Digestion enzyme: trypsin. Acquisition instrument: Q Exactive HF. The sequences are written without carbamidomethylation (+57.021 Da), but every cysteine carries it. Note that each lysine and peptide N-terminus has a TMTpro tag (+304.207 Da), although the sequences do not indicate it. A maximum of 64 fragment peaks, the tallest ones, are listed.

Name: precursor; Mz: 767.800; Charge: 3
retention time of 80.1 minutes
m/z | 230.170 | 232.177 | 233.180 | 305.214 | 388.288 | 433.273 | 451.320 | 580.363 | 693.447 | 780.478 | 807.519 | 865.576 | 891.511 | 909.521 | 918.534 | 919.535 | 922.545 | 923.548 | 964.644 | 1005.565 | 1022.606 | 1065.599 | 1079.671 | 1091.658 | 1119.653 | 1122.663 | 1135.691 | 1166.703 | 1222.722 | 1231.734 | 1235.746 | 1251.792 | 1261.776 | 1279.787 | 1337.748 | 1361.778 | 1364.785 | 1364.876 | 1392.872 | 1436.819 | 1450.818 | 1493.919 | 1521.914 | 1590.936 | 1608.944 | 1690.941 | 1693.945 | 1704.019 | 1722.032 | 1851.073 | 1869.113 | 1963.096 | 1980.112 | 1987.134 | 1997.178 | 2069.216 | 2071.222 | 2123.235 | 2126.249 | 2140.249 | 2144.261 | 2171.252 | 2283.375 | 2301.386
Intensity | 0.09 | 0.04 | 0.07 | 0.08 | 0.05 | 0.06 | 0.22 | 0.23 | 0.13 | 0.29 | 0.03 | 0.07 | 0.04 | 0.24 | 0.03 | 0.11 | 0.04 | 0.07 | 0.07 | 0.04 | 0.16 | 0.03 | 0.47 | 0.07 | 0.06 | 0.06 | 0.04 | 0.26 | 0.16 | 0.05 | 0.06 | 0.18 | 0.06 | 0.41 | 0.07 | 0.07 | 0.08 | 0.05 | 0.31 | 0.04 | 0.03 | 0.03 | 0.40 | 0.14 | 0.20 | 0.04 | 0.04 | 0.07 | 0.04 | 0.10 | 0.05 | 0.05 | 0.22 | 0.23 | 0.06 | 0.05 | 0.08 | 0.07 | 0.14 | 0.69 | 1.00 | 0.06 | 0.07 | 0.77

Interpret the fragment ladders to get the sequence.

The neutral mass of the precursor (m/z 767.800, 3+) is 2300.378 Da.

The y ions, taken from the C-terminus, build up from water plus a proton (19.018):
y1 451.320: +432.302 = K(+304.21)
y2 580.363: +129.043 = E
y3 693.447: +113.084 = L/I
y4 780.478: +87.031 = S
y5 909.521: +129.043 = E
y6 1022.606: +113.085 = L/I
y7 1135.691: +113.085 = L/I
y8 1222.722: +87.031 = S
y9 1337.748: +115.026 = D
y10 1436.819: +99.071 = V
y11 1869.113: +432.294 = K(+304.21)
Mass difference, last y ion to MH+: 432.27 = Q with the terminal +304.21

b ions read from the N-terminal end; the starting point is a proton (1.007):
b1 433.273: +432.266 = Q with the terminal +304.21
b2 865.576: +432.303 = K(+304.21)
b3 964.644: +99.068 = V
b4 1079.671: +115.027 = D
b5 1166.703: +87.032 = S
b6 1279.787: +113.084 = L/I
b7 1392.872: +113.085 = L/I
b8 1521.914: +129.042 = E
b9 1608.944: +87.030 = S
b10 1722.032: +113.088 = L/I
b11 1851.073: +129.041 = E
End of the b ladder to MH+ - H2O: 432.30 = K(+304.21)

The matched sequence, QKVDSLLESLEK, has a theoretical mass of 2300.377 Da. The steps do not tell L from I, so the letters chosen there are not shown by the ladders.

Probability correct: 99%
Fragment annotation:
m/z 451.32: y1
m/z 580.36: y2
m/z 693.45: y3
m/z 780.48: y4
m/z 909.52: y5
m/z 1022.61: y6
m/z 1135.69: y7
m/z 1222.72: y8
m/z 1337.75: y9
m/z 1436.82: y10
m/z 1869.11: y11
m/z 433.27: b1
m/z 865.58: b2
m/z 964.64: b3
m/z 1079.67: b4
m/z 1166.70: b5
m/z 1279.79: b6
m/z 1392.87: b7
m/z 1521.91: b8
m/z 1608.94: b9
m/z 1722.03: b10
m/z 1851.07: b11
m/z 891.51: y5-H2O
m/z 1261.78: b6-H2O
m/z 1590.94: b9-H2O
m/z 1704.02: b10-H2O
m/z 1251.79: a6
m/z 1364.88: a7
m/z 1493.92: a8
m/z 2301.39: p
m/z 305.21: whole tag